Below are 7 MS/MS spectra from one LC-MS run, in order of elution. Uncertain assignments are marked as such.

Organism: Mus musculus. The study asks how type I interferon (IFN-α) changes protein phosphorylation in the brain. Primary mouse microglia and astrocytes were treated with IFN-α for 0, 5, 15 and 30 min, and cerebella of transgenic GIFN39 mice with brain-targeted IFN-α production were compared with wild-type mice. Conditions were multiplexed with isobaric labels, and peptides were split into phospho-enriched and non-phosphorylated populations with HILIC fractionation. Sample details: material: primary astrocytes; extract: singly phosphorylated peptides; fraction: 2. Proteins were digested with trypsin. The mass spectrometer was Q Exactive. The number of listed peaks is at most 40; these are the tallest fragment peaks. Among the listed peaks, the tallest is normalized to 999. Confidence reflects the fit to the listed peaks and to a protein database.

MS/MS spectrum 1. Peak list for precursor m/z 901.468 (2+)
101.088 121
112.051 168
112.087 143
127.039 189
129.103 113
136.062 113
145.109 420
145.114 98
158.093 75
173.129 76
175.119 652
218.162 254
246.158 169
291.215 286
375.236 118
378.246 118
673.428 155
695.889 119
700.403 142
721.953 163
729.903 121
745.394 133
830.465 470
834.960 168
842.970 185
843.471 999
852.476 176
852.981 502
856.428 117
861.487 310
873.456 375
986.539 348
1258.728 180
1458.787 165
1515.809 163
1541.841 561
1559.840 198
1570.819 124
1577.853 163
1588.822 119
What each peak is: R-NH3 immonium (112.087); whole tag (145.109); y1-NH3+ (158.093); y1+ (175.119); a1+ (218.162); b1+ (246.158); y3+ (375.236); y11-H3PO4++ (729.903); y6+ (745.394); p-H3PO4++ (852.476); y7-NH3+ (856.428); y7+ (873.456); y8+ (986.539); y9+ (1258.728); y11-H3PO4+ (1458.787)
Leading candidate: [iTRAQ4plex]-TS[Phospho]MK[iTRAQ4plex]IQQNQSIR, 98%
Calculated monoisotopic mass: 1800.9161 Da | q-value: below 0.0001 | Source protein: Rho-associated protein kinase 2 (Rock2, P70336) | Residues: 1365-1376 | Observed mass: 1800.921 Da

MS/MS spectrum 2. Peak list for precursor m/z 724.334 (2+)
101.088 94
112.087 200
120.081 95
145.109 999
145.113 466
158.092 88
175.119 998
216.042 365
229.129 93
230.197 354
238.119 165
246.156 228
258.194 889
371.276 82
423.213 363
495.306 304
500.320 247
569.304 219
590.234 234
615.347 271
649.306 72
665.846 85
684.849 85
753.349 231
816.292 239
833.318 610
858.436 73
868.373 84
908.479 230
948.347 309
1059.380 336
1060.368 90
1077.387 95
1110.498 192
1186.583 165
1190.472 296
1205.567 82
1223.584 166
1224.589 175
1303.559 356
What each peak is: R-NH3 immonium (112.087); whole tag (145.109); y1-NH3+ (158.092); y1+ (175.119); Y(ph) immonium (216.042); y2-NH3+ (229.129); a1+ (230.197); y2+ (246.156); b1+ (258.194); b2+ (371.276); b3+ (500.320); y4+ (590.234); b4+ (615.347); y6-NH3+ (816.292); y6+ (833.318); b6+ (858.436); y7+ (948.347); y8-H2O+ (1059.380); y8-NH3+ (1060.368); y8+ (1077.387); y9+ (1190.472)
Leading candidate: [iTRAQ4plex]-LIEDNEY[Phospho]TAR, 85%; [iTRAQ4plex]-IIEDNEY[Phospho]TAR, 10%
Mass alone cannot separate the I and L versions.
Calculated monoisotopic mass: 1446.6514 Da | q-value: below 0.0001 | Observed mass: 1446.653 Da

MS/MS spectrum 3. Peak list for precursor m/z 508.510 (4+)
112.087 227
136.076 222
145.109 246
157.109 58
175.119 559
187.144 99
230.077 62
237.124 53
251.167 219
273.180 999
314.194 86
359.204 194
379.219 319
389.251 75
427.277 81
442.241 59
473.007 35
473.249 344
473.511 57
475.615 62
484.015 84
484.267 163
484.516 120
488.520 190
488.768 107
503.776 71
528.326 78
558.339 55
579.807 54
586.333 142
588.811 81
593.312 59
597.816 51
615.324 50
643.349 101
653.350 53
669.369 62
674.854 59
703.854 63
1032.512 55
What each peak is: R-NH3 immonium (112.087); Y immonium (136.076); whole tag (145.109); y1-H2O+ (157.109); y1+ (175.119); internal DN (230.077); y4++ (273.180); y2-NH3+ (314.194); b2+ (359.204); y6++ (379.219); y3-NH3+ (427.277); b3+ (473.249); p-H3PO4++++ (484.015); p-H3PO4++++ M+1 (484.267); p-H3PO4++++ M+2 (484.516); b7++ (503.776); y4-NH3+ (528.326); a4+ (558.339); b4+ (586.333); b9-H3PO4++ (588.811); y5-NH3+ (643.349); b5-H2O+ (669.369)
Leading candidate: [iTRAQ4plex]-VDNLTYRTS[Phospho]PDTLRR, 85%; [iTRAQ4plex]-VDNLTYRT[Phospho]SPDTLRR, 10%
Same sequence; the site is what is uncertain.
Calculated monoisotopic mass: 2030.0068 Da | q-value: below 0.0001 | Source protein: Serine/arginine-rich splicing factor 2 (Srsf2, Q62093) | Residues: 18-32 | Observed mass: 2030.011 Da

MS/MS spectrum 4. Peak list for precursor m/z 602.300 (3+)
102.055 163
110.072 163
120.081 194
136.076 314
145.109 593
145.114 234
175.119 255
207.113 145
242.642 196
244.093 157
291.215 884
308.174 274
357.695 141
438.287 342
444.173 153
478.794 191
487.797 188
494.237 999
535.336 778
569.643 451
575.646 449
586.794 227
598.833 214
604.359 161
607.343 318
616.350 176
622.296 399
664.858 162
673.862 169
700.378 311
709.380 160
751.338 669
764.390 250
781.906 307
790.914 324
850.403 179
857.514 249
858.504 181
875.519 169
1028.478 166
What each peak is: E immonium (102.055); F immonium (120.081); Y immonium (136.076); whole tag (145.109); internal DQ (244.093); y1+ (291.215); b1+ (308.174); y2+ (438.287); internal ADQE (444.173); y7-H3PO4++ (478.794); b3+ (494.237); y3+ (535.336); p-H3PO4+++ (569.643); b9-H3PO4++ (586.794); y4-H3PO4+ (604.359); y9-H3PO4++ (607.343); b4+ (622.296); y10-H3PO4++ (664.858); y11-H3PO4++ (700.378); b5+ (751.338); b6+ (850.403); y6-H3PO4+ (857.514)
Leading candidate: [iTRAQ4plex]-YADQEVPRS[Phospho]PFK[iTRAQ4plex], 99%
Calculated monoisotopic mass: 1803.8800 Da | Source protein: Filamin-C (Flnc, Q8VHX6) | Residues: 1520-1531 | Observed mass: 1803.878 Da

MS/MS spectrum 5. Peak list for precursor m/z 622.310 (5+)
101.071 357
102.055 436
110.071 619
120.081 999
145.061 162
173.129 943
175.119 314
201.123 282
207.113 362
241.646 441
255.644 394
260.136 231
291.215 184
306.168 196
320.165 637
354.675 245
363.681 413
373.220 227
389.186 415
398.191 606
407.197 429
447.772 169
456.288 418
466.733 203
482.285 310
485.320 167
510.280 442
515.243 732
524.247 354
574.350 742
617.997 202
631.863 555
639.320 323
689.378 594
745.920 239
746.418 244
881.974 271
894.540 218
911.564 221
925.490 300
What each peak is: Q immonium (101.071); E immonium (102.055); H immonium (110.071); F immonium (120.081); internal SG (145.061); internal SL-CO (173.129); y1+ (175.119); internal SL (201.123); b3++ (255.644); b1+ (260.136); b4++ (320.165); b5-H2O++ (354.675); b5++ (363.681); b2+ (373.220); b6-H2O++ (398.191); b6++ (407.197); y7-H3PO4++ (456.288); a3+ (482.285); b3+ (510.280); b8-H2O++ (515.243); b8++ (524.247); y9-H3PO4++ (574.350); y10-H3PO4++ (631.863); b4+ (639.320); y11-H3PO4++ (689.378); y12-H3PO4++ (745.920); y12-H3PO4++ M+1 (746.418); y15-H3PO4++ (881.974); y7-H3PO4+ (911.564); y16-H3PO4++ (925.490)
Leading candidate: [iTRAQ4plex]-DLHESSFSLSGSQIDDHVPK[iTRAQ4plex]RAS[Phospho]AR, 99%
Calculated monoisotopic mass: 3106.5077 Da | Source protein: Dihydropyrimidinase-related protein 5 (Dpysl5, Q9EQF6) | Residues: 527-551 | Observed mass: 3106.514 Da

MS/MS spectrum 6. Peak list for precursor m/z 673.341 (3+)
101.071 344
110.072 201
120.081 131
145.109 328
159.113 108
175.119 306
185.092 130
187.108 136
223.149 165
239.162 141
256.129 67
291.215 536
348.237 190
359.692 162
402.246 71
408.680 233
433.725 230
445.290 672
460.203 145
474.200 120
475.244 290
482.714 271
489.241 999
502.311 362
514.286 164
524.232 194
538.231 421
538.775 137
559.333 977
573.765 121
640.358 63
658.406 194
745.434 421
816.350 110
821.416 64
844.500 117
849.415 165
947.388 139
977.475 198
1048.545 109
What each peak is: Q immonium (101.071); F immonium (120.081); whole tag (145.109); internal VS-CO (159.113); internal VS (187.108); y3++ (223.149); y1+ (291.215); y2+ (348.237); b6-H3PO4++ (359.692); b6++ (408.680); y3+ (445.290); b7++ (474.200); b8-H3PO4++ (489.241); y4+ (502.311); b4-H3PO4+ (514.286); b8++ (538.231); b9-H3PO4++ (538.775); y5+ (559.333); y6+ (658.406); y7+ (745.434); b6+ (816.350); y8+ (844.500); b7-H3PO4+ (849.415); b7+ (947.388); b8-H3PO4+ (977.475)
Leading candidate: [iTRAQ4plex]-SRGS[Phospho]FGMQVVSVGGPGK[iTRAQ4plex], 65%; [iTRAQ4plex]-S[Phospho]RGSFGMQVVSVGGPGK[iTRAQ4plex], 30%
Same sequence; the site is what is uncertain.
Source protein: Constitutive coactivator of PPAR-gamma-like protein 2 (Fam120c, Q8C3F2) | Residues: 971-987 | Observed mass: 2017.001 Da

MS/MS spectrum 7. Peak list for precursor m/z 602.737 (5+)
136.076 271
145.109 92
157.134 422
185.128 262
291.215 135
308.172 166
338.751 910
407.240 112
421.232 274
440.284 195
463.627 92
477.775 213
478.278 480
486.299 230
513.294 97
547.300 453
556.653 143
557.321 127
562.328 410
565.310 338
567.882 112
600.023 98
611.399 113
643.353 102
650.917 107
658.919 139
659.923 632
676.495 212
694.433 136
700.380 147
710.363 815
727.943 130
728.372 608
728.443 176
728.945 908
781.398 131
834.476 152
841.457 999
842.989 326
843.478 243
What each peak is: Y immonium (136.076); whole tag (145.109); internal LA-CO (157.134); internal LA (185.128); y1+ (291.215); b1+ (308.172); y3++ (338.751); b2+ (407.240); y8+++ (440.284); b3+ (478.278); b4-H2O+ (547.300); b4+ (565.310); y6++ (567.882); y7++ (611.399); internal PSAK[iTRAQ4plex]D (643.353); y8-H2O++ (650.917); y8++ (659.923); y3+ (676.495); y9-H3PO4++ (694.433); a5+ (700.380); b5-H2O+ (710.363); b5+ (728.372); b6+ (841.457)
Leading candidate: [iTRAQ4plex]-YVASYLLAALGGNSS[Phospho]PSAK[iTRAQ4plex]DIK[iTRAQ4plex]K[iTRAQ4plex], 90%
Calculated monoisotopic mass: 3008.6435 Da | Observed mass: 3008.649 Da